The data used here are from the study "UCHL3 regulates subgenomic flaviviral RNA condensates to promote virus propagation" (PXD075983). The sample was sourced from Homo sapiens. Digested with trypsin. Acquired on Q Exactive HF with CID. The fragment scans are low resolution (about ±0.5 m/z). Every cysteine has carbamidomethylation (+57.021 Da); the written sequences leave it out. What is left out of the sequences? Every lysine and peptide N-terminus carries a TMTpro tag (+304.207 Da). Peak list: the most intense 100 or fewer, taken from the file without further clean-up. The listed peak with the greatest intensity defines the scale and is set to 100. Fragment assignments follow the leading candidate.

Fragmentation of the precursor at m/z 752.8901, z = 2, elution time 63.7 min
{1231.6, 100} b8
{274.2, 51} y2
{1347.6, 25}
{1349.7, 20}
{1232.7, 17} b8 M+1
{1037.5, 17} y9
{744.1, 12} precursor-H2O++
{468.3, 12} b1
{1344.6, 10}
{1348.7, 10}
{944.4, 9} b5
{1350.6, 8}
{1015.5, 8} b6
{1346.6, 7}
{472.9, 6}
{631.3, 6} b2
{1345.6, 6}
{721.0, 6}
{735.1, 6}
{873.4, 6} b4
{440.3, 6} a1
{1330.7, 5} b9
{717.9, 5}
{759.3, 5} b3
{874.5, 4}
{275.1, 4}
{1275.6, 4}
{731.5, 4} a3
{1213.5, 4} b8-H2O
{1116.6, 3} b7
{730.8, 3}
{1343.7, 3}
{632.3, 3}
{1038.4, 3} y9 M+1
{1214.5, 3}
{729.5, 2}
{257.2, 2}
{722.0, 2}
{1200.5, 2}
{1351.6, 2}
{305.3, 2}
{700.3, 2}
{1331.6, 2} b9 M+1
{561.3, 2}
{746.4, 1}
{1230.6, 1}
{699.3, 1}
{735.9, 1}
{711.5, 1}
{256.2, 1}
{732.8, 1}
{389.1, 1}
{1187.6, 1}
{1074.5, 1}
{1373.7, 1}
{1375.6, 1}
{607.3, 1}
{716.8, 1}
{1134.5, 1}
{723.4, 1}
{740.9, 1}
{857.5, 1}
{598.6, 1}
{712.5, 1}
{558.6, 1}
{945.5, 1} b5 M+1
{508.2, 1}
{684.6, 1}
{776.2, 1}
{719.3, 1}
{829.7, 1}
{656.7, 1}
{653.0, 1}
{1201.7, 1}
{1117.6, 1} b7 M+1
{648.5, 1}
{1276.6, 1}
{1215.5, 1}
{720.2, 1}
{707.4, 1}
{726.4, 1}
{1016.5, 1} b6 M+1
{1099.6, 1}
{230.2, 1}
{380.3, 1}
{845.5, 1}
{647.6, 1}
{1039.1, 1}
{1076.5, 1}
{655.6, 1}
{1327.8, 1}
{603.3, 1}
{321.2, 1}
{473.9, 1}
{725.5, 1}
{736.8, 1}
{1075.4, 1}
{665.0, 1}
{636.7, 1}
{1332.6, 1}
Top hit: YYQNAATDVR - 0.99
Modifications: only the fixed ones | Formula: C60[13C]7H102N16[15N]2O21 | Matched intensity: 57% | Cleavages seen: 9 of 9 | Protein match: Zinc finger-containing ubiquitin peptidase 1 (ZUP1, Q96AP4) | Location: 329-338 | Protein's organism: Homo sapiens | Neutral mass: 1503.766 Da | Residues the ladder does not order: none